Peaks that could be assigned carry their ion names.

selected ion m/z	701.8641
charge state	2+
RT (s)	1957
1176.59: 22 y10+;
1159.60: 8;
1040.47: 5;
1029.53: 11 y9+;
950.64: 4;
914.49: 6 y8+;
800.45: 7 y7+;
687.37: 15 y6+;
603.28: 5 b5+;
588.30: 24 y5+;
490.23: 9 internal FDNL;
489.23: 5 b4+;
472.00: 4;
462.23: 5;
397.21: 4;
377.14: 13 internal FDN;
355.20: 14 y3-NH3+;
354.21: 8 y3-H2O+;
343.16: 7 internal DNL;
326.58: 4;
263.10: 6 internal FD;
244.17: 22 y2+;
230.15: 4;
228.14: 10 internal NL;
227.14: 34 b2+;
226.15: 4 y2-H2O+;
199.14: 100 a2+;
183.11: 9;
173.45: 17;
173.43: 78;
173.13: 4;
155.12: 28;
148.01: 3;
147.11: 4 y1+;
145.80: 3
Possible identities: {"[+26.0157]-TVFDNLVSEQPK": 0.85}
Calculated monoisotopic mass: 1401.7140 Da
Share of listed intensity explained: 65%
Backbone bonds with an ion: 8 of 11
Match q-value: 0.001
Protein's organism: Clostridioides difficile
Stretches of unproven order: T1-V2, S8-Q10

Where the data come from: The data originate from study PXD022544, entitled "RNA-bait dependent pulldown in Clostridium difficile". Organism of origin: Clostridioides difficile 630. Sample details: strain: 630; material: cell lysate; extract: RNA-bait pull-down eluate (streptavidin beads). The proteins underwent trypsin digestion. Instrument: Orbitrap Fusion; fragmentation: HCD.